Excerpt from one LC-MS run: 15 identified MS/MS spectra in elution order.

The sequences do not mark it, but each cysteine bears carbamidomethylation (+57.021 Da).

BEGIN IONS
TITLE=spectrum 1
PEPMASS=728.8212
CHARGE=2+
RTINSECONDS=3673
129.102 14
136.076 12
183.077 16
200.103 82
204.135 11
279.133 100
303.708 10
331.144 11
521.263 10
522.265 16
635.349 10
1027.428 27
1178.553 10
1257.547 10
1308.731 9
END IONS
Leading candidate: AQMVNNYDWMGK [90%]
Bonds covered: 5 of 11; Organism: Streptococcus mutans
Labelled peaks: 200.10 = b2+; 1027.43 = y8+; 183.08 = b2-NH3+; 129.10 = y1-H2O+; 136.08 = imm(Y); 331.14 = b3+; 204.14 = y2+; 1257.55 = y10+; 521.26 = y4+

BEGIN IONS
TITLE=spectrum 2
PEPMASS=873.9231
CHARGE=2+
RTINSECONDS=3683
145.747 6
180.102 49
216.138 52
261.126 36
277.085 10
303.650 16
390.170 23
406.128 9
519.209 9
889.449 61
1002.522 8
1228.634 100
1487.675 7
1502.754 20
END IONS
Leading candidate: IM(ox)EEPELPVSATCVR [90%]
Bonds covered: 5 of 14; Organism: Streptococcus mutans
Labelled peaks: 1228.63 = y11+; 889.45 = y8+; 261.13 = b2+; 390.17 = b3+; 277.09 = int M(ox)E; 406.13 = int M(ox)EE; 519.21 = b4+; 1002.52 = y9+

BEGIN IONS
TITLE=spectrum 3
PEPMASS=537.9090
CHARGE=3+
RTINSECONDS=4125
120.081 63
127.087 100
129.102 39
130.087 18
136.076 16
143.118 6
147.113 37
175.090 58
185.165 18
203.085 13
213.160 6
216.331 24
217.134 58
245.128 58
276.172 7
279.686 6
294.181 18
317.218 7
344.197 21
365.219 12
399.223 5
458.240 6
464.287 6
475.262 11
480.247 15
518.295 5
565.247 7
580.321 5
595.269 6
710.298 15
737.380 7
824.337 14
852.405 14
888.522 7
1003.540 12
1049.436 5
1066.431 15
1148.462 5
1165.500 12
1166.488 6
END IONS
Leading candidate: AMPFVNQNDDDAFK [99%]
Bonds covered: 10 of 13; Organism: Streptococcus mutans
Labelled peaks: 120.08 = imm(F); 175.09 = a2+; 129.10 = y1-H2O+; 147.11 = y1+; 344.20 = int PFV; 130.09 = y1-NH3+; 294.18 = y2+; 480.25 = y4+; 710.30 = y6+; 1066.43 = y9+; 824.34 = y7+; 203.09 = b2+; 365.22 = y3+; 1165.50 = y10+; 458.24 = int PFVN; 595.27 = y5+; 1049.44 = y9-NH3+
Further peaks fit a co-eluting peptide: FKELLQDGSEFGIK/3 at m/z 537.62, with 276.17 = b2+; 317.22 = y3+; 464.29 = y4+; 518.30 = b4+; 737.38 = y7+; 852.41 = y8+

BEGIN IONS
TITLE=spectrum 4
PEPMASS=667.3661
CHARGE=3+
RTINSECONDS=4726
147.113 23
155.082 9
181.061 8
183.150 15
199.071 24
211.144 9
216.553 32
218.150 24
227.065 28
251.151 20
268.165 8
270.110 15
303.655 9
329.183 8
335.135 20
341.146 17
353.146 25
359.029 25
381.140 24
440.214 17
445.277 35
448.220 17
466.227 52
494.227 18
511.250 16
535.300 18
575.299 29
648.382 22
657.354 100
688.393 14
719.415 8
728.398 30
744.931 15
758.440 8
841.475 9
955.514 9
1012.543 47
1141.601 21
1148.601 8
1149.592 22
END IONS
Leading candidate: EDGPLIILHGNLAPDGAVAK [99%]
Bonds covered: 11 of 19; Organism: Streptococcus mutans
Labelled peaks: 657.35 = y7+; 1012.54 = y11+; 445.28 = y5+; 728.40 = y8+; 575.30 = y12++; 227.07 = b2-H2O+; 381.14 = b4-H2O+; 218.15 = y2+; 147.11 = y1+; 1149.59 = y12+; 1141.60 = b11-H2O+; 251.15 = int LH; 494.23 = b5-H2O+; 440.21 = int PDGAV; 341.15 = int APDG; 511.25 = int PDGAVA; 270.11 = int DGP; 744.93 = y15++; 183.15 = int PL-CO; 688.39 = y14++; 955.51 = y10+; 211.14 = int PL; 155.08 = int GP; 841.48 = y9+; 268.17 = int GPL; 329.18 = y7++

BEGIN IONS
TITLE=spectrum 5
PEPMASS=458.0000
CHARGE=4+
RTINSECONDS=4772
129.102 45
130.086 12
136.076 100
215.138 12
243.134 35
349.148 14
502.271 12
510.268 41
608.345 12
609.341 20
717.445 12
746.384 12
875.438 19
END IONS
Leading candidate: EEILEVIKEHVTYAR [90%]
Bonds covered: 6 of 14; Organism: Streptococcus mutans
Labelled peaks: 136.08 = imm(Y); 510.27 = y4+; 243.13 = int EI; 609.34 = y5+; 875.44 = y7+; 608.35 = y10++; 215.14 = int EI-CO; 502.27 = y8++; 746.38 = y6+

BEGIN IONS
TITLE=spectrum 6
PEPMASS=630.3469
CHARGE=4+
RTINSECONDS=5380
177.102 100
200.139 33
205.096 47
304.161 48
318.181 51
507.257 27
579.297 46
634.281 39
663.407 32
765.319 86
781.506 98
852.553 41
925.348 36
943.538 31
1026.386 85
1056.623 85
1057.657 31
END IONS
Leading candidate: GFIVGCPVAYELGVGFAPVRKPGK [90%]
Bonds covered: 6 of 23; Organism: Streptococcus mutans
Labelled peaks: 177.10 = a2+; 781.51 = y7+; 1056.62 = y10+; 318.18 = b3+; 205.10 = b2+; 852.55 = y8+; 663.41 = y13++

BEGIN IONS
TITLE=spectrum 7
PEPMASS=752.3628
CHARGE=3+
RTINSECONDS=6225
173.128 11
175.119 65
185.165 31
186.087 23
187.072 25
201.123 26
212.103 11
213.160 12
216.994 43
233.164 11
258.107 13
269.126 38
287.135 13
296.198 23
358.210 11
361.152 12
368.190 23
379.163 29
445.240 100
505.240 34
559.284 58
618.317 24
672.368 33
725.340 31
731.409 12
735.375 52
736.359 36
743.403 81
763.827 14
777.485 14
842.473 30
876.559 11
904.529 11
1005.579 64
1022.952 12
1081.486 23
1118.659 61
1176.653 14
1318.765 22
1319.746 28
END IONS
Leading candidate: ISIMDGDQFGSDFVAINPNSK [90%]
Bonds covered: 5 of 20; Organism: Streptococcus mutans
Labelled peaks: 743.40 = y7+; 559.28 = y5+; 672.37 = y6+; 842.47 = y8+; 201.12 = b2+; 296.20 = b3-H2O+; 173.13 = a2+
Further peaks fit a co-eluting peptide: GQTVITNIEFILR/2 at m/z 752.43, with 175.12 = y1+; 186.09 = b2+; 287.14 = b3+; 904.53 = y7+; 1005.58 = y8+; 1118.66 = y9+; 1318.77 = y11+

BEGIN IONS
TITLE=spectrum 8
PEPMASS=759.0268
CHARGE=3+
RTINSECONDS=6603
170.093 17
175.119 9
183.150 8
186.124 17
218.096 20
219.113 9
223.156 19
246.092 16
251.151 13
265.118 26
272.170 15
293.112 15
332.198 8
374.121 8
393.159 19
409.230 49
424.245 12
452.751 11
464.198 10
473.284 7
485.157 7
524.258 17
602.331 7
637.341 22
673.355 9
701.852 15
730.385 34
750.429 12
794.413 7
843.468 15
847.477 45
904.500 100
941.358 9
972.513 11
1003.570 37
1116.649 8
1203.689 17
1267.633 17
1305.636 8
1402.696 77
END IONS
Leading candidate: YEQDEEFMSLVGPLIDHPR [99%]
Bonds covered: 13 of 18; Organism: Streptococcus mutans
Labelled peaks: 904.50 = y8+; 409.23 = y3+; 847.48 = y7+; 1003.57 = y9+; 265.12 = a2+; 637.34 = y5+; 524.26 = y4+; 1203.69 = y11+; 272.17 = y2+; 293.11 = b2+; 424.25 = y7++; 750.43 = y6+; 452.75 = y8++; 941.36 = b7+; 175.12 = y1+; 1116.65 = y10+; 374.12 = int DEE

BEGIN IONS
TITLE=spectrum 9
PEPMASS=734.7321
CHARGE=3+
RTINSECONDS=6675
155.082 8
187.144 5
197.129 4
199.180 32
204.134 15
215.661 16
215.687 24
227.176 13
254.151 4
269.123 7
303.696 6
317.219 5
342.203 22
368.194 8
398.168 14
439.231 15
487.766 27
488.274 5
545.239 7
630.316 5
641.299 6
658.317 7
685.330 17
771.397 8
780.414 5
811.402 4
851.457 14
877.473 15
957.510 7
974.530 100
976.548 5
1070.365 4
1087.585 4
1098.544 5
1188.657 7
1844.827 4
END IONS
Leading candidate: ILDAPGVNAYTLPGNEFLLGK [90%]
Bonds covered: 9 of 20; Organism: Streptococcus mutans
Labelled peaks: 974.53 = y9+; 199.18 = a2+; 487.77 = y9++; 342.20 = b3+; 877.47 = y8+; 439.23 = int PGVNA; 204.13 = y2+; 398.17 = int PGNE; 851.46 = b9+; 227.18 = b2+; 368.19 = int PGVN; 155.08 = int PG; 1188.66 = y11+; 269.12 = int PGN; 658.32 = int PGNEFL; 957.51 = y9-NH3+; 317.22 = y3+; 780.41 = b8+; 1098.54 = b11-NH3+; 254.15 = int PGV

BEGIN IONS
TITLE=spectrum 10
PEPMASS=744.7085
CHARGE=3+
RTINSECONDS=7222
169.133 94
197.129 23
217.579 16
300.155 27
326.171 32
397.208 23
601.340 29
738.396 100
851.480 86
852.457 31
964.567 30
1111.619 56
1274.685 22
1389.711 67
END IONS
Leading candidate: SDMPVEAIDYFLLHQANIR [90%]
Bonds covered: 7 of 18; Organism: Streptococcus mutans
Labelled peaks: 738.40 = y6+; 169.13 = int PV-CO; 851.48 = y7+; 1389.71 = y11+; 1111.62 = y9+; 326.17 = int PVE; 964.57 = y8+; 601.34 = y5+; 300.16 = int VEA; 197.13 = int PV; 397.21 = int PVEA; 1274.69 = y10+

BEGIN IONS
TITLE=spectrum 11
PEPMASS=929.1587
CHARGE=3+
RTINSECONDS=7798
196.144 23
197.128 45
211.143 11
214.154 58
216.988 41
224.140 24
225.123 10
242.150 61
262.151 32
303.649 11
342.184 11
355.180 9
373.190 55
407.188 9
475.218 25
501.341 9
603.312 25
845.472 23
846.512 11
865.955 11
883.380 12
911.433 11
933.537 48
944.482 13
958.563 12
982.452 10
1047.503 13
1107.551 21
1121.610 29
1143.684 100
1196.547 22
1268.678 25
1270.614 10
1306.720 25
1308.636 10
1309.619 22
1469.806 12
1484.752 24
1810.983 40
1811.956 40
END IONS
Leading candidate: QLMPVYDKPMIYYPLSTLMLAGIK [90%]
Bonds covered: 8 of 23; Organism: Streptococcus mutans
Labelled peaks: 1143.68 = y11+; 242.15 = b2+; 214.15 = a2+; 373.19 = b3+; 933.54 = y9+; 197.13 = int PV; 1810.98 = y16+; 603.31 = int PVYDK; 475.22 = int PVYD; 224.14 = b2-H2O+; 1469.81 = y13+; 211.14 = int PL; 342.18 = int LMP; 846.51 = y8+; 225.12 = b2-NH3+; 501.34 = y5+; 355.18 = b3-H2O+

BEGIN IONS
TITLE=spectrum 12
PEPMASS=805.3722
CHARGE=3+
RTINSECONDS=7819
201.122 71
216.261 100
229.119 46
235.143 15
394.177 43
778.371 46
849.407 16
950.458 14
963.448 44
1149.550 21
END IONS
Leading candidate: DIASAESLPSYMWNAAEAICSK [90%]
Bonds covered: 6 of 21; Organism: Streptococcus mutans
Labelled peaks: 201.12 = a2+; 778.37 = y7+; 229.12 = b2+; 963.45 = y9+; 394.18 = y3+; 1149.55 = y10+; 849.41 = y8+

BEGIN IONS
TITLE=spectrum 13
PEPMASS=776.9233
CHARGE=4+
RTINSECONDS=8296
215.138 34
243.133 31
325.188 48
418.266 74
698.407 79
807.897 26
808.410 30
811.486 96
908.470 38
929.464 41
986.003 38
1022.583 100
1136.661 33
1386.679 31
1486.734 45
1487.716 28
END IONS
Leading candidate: IKEVLDLPNLIEIQTDSFKDFLDTGLK [90%]
Bonds covered: 7 of 26; Organism: Streptococcus mutans
Labelled peaks: 1022.58 = b9+; 811.49 = b7+; 698.41 = b6+; 418.27 = y4+; 325.19 = int LPN; 1486.73 = y13+; 908.47 = y8+; 215.14 = int IE-CO; 243.13 = int IE; 807.90 = y14++

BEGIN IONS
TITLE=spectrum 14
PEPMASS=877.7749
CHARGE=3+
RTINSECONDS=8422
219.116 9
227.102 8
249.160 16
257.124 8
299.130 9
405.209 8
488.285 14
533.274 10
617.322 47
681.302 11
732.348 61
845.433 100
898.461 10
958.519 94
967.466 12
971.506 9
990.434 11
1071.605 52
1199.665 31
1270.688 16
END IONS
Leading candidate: IYQQYFM(ox)VSNAAQLLIDEALER [99%]
Bonds covered: 11 of 21; Organism: Streptococcus mutans
Labelled peaks: 845.43 = y7+; 958.52 = y8+; 732.35 = y6+; 1071.61 = y9+; 617.32 = y5+; 1199.67 = y10+; 1270.69 = y11+; 249.16 = a2+; 488.29 = y4+; 990.43 = b7+; 533.27 = b4+; 405.21 = b3+; 257.12 = int QQ

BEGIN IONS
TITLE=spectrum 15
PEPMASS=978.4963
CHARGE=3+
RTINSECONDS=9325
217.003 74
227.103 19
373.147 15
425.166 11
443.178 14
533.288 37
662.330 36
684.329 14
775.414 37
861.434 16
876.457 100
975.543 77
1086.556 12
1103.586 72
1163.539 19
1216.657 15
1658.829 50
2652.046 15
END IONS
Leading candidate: TGVNGVYVAWDIPESELQVTLENIMR [90%]
Bonds covered: 9 of 25; Organism: Streptococcus mutans
Labelled peaks: 876.46 = y7+; 975.54 = y8+; 1103.59 = y9+; 1658.83 = y14+; 775.41 = y6+; 533.29 = y4+; 662.33 = y5+; 227.10 = int PE; 861.43 = b9+; 1216.66 = y10+; 373.15 = int AWD; 443.18 = int PESE; 1086.56 = y9-NH3+

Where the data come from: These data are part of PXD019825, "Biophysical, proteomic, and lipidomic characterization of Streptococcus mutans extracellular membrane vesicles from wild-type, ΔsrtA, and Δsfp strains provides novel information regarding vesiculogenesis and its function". The analysed material came from Streptococcus mutans serotype C. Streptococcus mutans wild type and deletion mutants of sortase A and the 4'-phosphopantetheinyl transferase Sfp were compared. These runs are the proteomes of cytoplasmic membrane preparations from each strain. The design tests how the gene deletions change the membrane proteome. Enzyme: trypsin. The instrument used was Q Exactive HF.